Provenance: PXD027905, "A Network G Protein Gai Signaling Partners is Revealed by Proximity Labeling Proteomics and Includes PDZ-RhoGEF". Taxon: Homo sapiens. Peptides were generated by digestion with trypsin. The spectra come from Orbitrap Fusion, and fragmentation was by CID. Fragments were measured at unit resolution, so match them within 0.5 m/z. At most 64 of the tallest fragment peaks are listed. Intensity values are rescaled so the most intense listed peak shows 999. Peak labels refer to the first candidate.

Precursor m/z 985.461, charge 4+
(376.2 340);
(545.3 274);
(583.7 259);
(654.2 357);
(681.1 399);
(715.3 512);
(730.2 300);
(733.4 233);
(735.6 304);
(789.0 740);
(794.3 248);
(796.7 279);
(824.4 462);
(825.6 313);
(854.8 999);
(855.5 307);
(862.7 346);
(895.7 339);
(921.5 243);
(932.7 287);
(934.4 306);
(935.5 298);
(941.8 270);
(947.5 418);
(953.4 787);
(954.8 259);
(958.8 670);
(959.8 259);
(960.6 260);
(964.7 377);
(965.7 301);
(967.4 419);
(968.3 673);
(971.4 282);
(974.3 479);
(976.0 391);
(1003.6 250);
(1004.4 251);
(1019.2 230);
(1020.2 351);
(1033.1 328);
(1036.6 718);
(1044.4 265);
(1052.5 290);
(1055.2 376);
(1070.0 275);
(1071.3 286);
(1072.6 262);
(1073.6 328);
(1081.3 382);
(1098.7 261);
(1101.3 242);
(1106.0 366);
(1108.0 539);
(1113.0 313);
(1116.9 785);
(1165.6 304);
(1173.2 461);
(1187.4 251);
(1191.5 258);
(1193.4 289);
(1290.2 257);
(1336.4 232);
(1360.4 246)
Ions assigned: y6 654.2, y8 824.4, y20^2+ 1036.6, y21^2+ 1116.9, y22^2+ 1173.2, y24^2+ 1290.2, b7 1020.2, b11 1360.4, y8 isotope 825.6
Possible identities: {"[+229.1629]-IGESEDC[+57.0215]AGIVSFLC[+57.0215]SPDASYVN[+0.9840]GENIAVAGYSTR": "very weak, 30%", "[+229.1629]-IGESEDC[+57.0215]AGIVSFLC[+57.0215]SPDASYVNGEN[+0.9840]IAVAGYSTR": "very weak, 25%", "other": "weak, 45%"}
The site of the modification is ambiguous.